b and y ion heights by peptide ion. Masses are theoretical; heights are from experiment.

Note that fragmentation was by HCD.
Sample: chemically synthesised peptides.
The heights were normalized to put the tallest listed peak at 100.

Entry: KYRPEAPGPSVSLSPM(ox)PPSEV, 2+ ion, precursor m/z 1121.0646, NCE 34
    334.161   1% (y3)
    431.214   11% (y4)
    448.267   4% (b3)
    528.266   100% (y5)
    542.283   1% (b10++)
    635.333   2% (b12++)
    674.362   4% (b5)
    675.302   1% (y6)
    735.391   3% (b14++)
    745.399   7% (b6)
    772.355   6% (y7)
    783.917   1% (b15++)
    857.435   3% (b16++)
    859.387   2% (y8)
    899.473   2% (b8)
    905.961   1% (b17++)
    1062.525   1% (b20++)
    1083.558   1% (b10)
    1182.627   2% (b11)
    1382.743   2% (b13)
    1469.775   3% (b14)

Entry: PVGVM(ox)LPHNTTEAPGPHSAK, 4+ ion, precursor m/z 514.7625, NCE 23
    147.113   6% (y1)
    197.128   35% (b2)
    254.150   4% (b3)
    270.150   5% (y5++)
    305.182   3% (y3)
    347.188   100% (y7++)
    353.218   3% (b4)
    382.706   31% (y8++)
    424.228   5% (b8++)
    481.250   5% (b9++)
    481.904   3% (y14+++)
    497.751   4% (y10++)
    531.774   6% (b10++)
    539.294   11% (y5)
    548.275   5% (y11++)
    568.611   8% (y16+++)
    582.298   11% (b11++)
    584.623   4% (b17+++)
    596.315   14% (y6)
    601.633   8% (y17+++)
    605.297   12% (y12++)
    620.640   89% (y18+++)
    637.312   4% (b19+++)
    646.819   58% (b12++)
    653.663   25% (y19+++)
    673.826   6% (y13++)
    682.337   41% (b13++)
    693.368   45% (y7)
    722.352   10% (y14++)
    764.405   4% (y8)
    778.894   7% (y15++)
    852.412   10% (y16++)

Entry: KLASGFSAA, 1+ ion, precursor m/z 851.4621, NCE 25
    313.223   17% (b3)
    400.255   14% (b4)
    539.246   13% (y6)
    604.345   55% (b6)
    610.283   20% (y7)
    691.377   37% (b7)
    762.414   100% (b8)

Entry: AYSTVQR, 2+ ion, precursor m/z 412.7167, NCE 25
    175.119   5% (y1)
    235.108   21% (b2)
    295.666   1% (y5++)
    303.178   5% (y2)
    322.140   1% (b3)
    377.198   4% (y6++)
    402.246   8% (y3)
    503.294   13% (y4)
    590.326   100% (y5)
    753.389   4% (y6)

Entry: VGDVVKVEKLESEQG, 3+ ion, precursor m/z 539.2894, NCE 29
    157.097   48% (b2)
    204.098   27% (y2)
    272.124   82% (b3)
    333.140   2% (y3)
    371.193   49% (b4)
    420.173   4% (y4)
    470.261   15% (b5)
    477.785   1% (b9++)
    534.327   3% (b10++)
    549.215   2% (y5)
    573.804   8% (y10++)
    598.356   19% (b6)
    598.848   13% (b11++)
    623.338   11% (y11++)
    642.364   9% (b12++)
    672.872   9% (y12++)
    697.424   8% (b7)
    706.885   39% (b13++)
    730.386   34% (y13++)
    758.896   100% (y14++)
    770.914   6% (b14++)
    790.394   4% (y7)
    826.467   15% (b8)
    919.437   9% (y8)
    954.562   2% (b9)
    1018.505   9% (y9)
    1067.646   2% (b10)
    1146.600   6% (y10)
    1196.688   2% (b11)

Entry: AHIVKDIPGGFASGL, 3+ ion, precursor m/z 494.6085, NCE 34
    132.102   98% (y1)
    189.123   63% (y2)
    209.103   100% (b2)
    276.155   8% (y3)
    322.187   57% (b3)
    332.692   3% (b6++)
    389.235   2% (b7++)
    421.256   22% (b4)
    437.761   1% (b8++)
    466.272   1% (b9++)
    494.782   14% (b10++)
    549.351   1% (b5)
    568.317   20% (b11++)
    603.835   5% (b12++)
    647.351   3% (b13++)
    664.378   15% (b6)
    777.462   15% (b7)
    988.557   11% (b10)
    1135.626   3% (b11)

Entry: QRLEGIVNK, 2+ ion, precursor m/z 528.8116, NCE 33
    147.113   53% (y1)
    261.156   68% (y2)
    285.167   5% (b2)
    292.661   2% (b5++)
    349.203   3% (b6++)
    360.224   15% (y3)
    398.251   3% (b3)
    527.294   15% (b4)
    530.330   5% (y5)
    584.315   35% (b5)
    697.399   100% (b6)
    772.456   3% (y7)
    796.468   87% (b7)
    910.510   30% (b8)

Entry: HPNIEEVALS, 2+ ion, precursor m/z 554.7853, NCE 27
    106.050   4% (y1)
    110.071   1% (Imm-H)
    219.134   18% (y2)
    235.119   3% (b2)
    290.171   1% (y3)
    296.148   1% (b5++)
    349.162   1% (b3)
    360.669   7% (b6++)
    389.239   1% (y4)
    410.203   27% (b7++)
    445.722   18% (b8++)
    462.246   1% (b4)
    502.264   1% (b9++)
    591.289   3% (b5)
    720.331   29% (b6)
    819.400   38% (b7)
    890.437   100% (b8)
    1003.521   5% (b9)

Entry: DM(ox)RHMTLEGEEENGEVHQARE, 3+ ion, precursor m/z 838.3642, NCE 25
    148.060   84% (y1)
    304.162   19% (y2)
    320.662   47% (y5++)
    370.196   30% (y6++)
    375.199   43% (y3)
    434.717   12% (y7++)
    463.228   100% (y8++)
    503.257   58% (y4)
    515.726   47% (b8++)
    520.249   29% (y9++)
    544.237   19% (b9++)
    608.758   45% (b10++)
    640.316   98% (y5)
    649.292   19% (y11++)
    673.279   73% (b11++)
    737.800   75% (b12++)
    739.385   50% (y6)
    742.324   16% (y13++)
    794.822   19% (b13++)
    868.427   24% (y7)
    887.854   45% (b15++)
    901.402   23% (b7)
    925.449   44% (y8)
    937.388   14% (b16++)
    1030.444   20% (b8)
    1039.492   20% (y9)

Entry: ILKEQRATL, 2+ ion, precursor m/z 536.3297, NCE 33
    132.102   2% (y1)
    227.175   11% (b2)
    233.150   3% (y2)
    355.270   1% (b3)
    384.740   1% (b6++)
    420.259   1% (b7++)
    423.246   77% (y7++)
    460.288   4% (y4)
    470.782   8% (b8++)
    479.788   44% (y8++)
    484.313   4% (b4)
    588.346   30% (y5)
    717.389   77% (y6)
    768.473   1% (b6)
    839.510   2% (b7)
    845.484   100% (y7)
    940.557   1% (b8)
    958.568   23% (y8)

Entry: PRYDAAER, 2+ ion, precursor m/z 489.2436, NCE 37
    175.119   100% (y1)
    254.161   24% (b2)
    446.236   73% (y4)
    532.251   28% (b4)
    674.326   43% (b6)
    724.326   45% (y6)
    803.368   27% (b7)

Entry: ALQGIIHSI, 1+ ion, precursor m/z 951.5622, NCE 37
    185.128   18% (b2)
    219.134   6% (y2)
    313.187   23% (b3)
    356.193   63% (y3)
    370.208   100% (b4)
    469.277   6% (y4)
    483.293   25% (b5)
    733.436   6% (b7)

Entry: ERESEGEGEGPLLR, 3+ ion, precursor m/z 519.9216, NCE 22
    175.119   5% (y1)
    249.674   20% (y4++)
    278.184   31% (y5++)
    286.151   2% (b2)
    288.203   9% (y2)
    316.138   1% (b5++)
    342.706   3% (y6++)
    344.648   2% (b6++)
    371.216   15% (y7++)
    401.287   6% (y3)
    409.170   14% (b7++)
    435.738   2% (y8++)
    437.680   12% (b8++)
    464.248   3% (y9++)
    498.340   46% (y4)
    502.202   25% (b9++)
    530.713   14% (b10++)
    555.361   100% (y5)
    579.239   1% (b11++)
    631.268   19% (b5)
    635.781   1% (b12++)
    636.807   1% (y12++)
    684.404   16% (y6)
    688.290   17% (b6)
    692.323   1% (b13++)
    741.425   38% (y7)
    817.332   43% (b7)
    870.468   1% (y8)
    874.354   22% (b8)
    927.489   2% (y9)
    1003.396   12% (b9)
    1060.418   6% (b10)

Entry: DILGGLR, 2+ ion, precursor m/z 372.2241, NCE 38
    175.119   36% (y1)
    229.118   13% (b2)
    288.203   3% (y2)
    345.224   7% (y3)
    402.246   76% (y4)
    515.330   100% (y5)